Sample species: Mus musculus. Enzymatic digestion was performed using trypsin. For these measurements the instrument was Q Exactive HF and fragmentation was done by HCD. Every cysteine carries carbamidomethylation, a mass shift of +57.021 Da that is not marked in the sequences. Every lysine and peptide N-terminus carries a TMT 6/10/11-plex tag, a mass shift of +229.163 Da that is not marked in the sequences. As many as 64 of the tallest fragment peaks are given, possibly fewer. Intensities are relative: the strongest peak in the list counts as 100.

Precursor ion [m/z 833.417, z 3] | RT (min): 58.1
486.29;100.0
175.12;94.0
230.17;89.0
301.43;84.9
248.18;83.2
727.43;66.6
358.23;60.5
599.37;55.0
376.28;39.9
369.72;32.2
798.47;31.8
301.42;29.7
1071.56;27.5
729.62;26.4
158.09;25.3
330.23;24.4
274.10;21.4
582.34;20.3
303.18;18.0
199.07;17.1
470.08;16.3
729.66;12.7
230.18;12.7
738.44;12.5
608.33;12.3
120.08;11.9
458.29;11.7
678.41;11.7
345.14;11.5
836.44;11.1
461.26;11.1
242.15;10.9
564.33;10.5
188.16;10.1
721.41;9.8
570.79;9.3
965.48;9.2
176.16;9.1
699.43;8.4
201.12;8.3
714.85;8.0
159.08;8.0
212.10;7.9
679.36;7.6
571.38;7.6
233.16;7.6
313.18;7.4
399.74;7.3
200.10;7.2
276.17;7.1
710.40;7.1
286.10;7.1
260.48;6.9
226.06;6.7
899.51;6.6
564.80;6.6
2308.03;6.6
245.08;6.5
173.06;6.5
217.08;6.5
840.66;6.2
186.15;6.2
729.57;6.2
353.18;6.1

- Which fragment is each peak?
  175.12 (y1 +R), 313.18 (y4^2+ +FFR), 738.44 (y5 +I), 369.72 (y5^2+), 570.79 (y9^2+), 358.23 (b1 +Q), 486.29 (b2 +Q), 599.37 (b3 +L), 727.43 (b4 +Q), 798.47 (b5 +A), 899.51 (b6 +T), 1071.56 (b8 +GD), 158.09 (y1-17), 461.26 (y3-17), 608.33 (y4-17), 721.41 (y5-17), 836.44 (y6-17), 965.48 (y7-17), 582.34 (b3-17), 710.40 (b4-17), 330.23 (a1), 458.29 (a2), 571.38 (a3), 699.43 (a4), 159.08 (int(TG)), 173.06 (int(GD)), 199.07 (int(SE-18)), 200.10 (int(QA)), 217.08 (int(SE)), 242.15 (int(QL)), 245.08 (int(ED)), 274.10 (int(TGD)), 345.14 (int(ATGD)), 564.33 (int(IFFR)), 120.08 (immonium F), 230.17 (intact tag)

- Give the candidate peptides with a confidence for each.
  QQLQATGDASESAEDIFFRR (confidence 90%)